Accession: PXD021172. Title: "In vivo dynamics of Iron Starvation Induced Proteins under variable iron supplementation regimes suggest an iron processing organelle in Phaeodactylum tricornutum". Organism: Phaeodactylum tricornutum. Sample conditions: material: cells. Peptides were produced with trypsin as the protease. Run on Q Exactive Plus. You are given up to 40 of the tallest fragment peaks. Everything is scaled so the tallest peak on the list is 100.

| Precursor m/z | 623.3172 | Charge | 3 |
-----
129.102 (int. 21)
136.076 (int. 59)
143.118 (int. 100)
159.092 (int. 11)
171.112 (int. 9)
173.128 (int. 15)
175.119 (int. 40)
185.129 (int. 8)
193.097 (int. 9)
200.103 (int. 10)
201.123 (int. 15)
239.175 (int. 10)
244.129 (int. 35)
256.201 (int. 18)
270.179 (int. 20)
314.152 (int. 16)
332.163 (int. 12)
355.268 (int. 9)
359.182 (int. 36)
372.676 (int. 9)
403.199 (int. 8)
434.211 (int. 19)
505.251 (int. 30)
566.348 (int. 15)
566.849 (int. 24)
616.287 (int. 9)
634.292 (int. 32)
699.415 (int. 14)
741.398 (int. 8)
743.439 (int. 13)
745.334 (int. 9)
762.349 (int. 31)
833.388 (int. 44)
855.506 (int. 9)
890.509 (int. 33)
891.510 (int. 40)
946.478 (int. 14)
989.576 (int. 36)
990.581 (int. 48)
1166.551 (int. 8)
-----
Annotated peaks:
- 136.076: imm Y
- 159.092: imm W
- 173.128: a2
- 175.119: y1
- 201.123: b2
- 332.163: internal-M(ox)LA
- 359.182: y2-H2O
- 372.676: y6-H2O(2+)
- 434.211: y3
- 505.251: y4
- 616.287: y5-H2O
- 634.292: y5
- 741.398: b8-H2O
- 762.349: y6
- 833.388: y7
- 946.478: y8
- 1166.551: y10
Ranking:
#1 ISM(ox)LAVAGYLAQEAGW(ox)R: fair, 75%
#2 something else: speculative, 25%
Precursor neutral mass: 1866.930 Da